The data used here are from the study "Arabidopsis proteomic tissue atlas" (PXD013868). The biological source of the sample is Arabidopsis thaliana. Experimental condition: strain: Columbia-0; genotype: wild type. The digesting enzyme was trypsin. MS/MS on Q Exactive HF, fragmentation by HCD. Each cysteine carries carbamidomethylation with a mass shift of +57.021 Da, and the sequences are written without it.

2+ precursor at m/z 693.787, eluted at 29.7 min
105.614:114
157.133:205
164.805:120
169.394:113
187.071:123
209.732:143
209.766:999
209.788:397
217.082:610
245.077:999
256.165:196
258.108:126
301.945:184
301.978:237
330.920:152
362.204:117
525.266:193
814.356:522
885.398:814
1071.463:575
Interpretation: DEAGEASSDYSGAK
Confidence: high, 90%
Could also be: none in contention
Mods: none
Molecular formula: C55H83N15O27
Explained intensity: 59%
Cleavages seen: 6 of 13
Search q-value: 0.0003
Ions assigned: 187.071 (internal GE); 217.082 (a2); 245.077 (b2); 258.108 (internal EAG); 362.204 (y4); 525.266 (y5); 814.356 (y8); 885.398 (y9); 1071.463 (y11)